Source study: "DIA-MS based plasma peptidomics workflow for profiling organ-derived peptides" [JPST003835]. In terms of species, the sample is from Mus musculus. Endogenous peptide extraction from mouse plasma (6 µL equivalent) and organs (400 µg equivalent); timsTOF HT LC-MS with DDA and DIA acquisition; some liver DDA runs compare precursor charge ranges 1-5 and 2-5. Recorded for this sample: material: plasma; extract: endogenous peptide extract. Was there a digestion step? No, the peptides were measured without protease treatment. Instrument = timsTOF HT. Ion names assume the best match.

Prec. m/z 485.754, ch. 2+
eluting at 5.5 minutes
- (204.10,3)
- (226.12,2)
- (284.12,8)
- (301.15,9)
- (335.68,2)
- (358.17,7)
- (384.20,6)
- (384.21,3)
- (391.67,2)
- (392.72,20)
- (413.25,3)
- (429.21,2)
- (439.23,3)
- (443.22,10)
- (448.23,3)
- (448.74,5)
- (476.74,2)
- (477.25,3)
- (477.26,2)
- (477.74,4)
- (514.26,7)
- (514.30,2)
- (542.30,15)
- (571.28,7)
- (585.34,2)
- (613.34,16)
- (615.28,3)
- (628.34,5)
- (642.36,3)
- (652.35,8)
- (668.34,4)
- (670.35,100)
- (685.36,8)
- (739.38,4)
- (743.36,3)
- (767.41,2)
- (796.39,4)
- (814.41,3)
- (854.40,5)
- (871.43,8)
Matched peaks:
| m/z | ion |
|---|---|
| 670.35 | b(8) |
| 613.34 | b(7) |
| 542.30 | b(6) |
| 301.15 | y(3) |
| 284.12 | y(3)-NH3 |
| 652.35 | b(8)-H2O |
| 871.43 | y(10) |
| 358.17 | y(4) |
| 384.20 | b(9)^2 |
| 854.40 | y(10)-NH3 |
| 796.39 | y(9)-H2O |
| 448.23 | b(10)^2 |
| 477.25 | parent-NH3^2 |
| 642.36 | a(8) |
| 743.36 | y(8) |
| 204.10 | y(2) |
| 413.25 | b(5) |
| 814.41 | y(9) |
| 615.28 | y(7) |
| 439.23 | b(10)-H2O^2 |
| 514.30 | a(6) |
| 429.21 | y(5) |
| 335.68 | b(8)^2 |
| 585.34 | a(7) |
| 767.41 | b(9) |
| 226.12 | int PQ |
| 476.74 | parent-H2O^2 |
Peptide matches:
  VGAKGEAGPQG (near certain)
Elemental formula: C40H67N13O15 | Intensity explained: 74% | Backbone bonds with an ion: 10 of 10 | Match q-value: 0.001 | From protein: Collagen alpha-1(I) chain (Col1a1, P11087) | Taxon: Mus musculus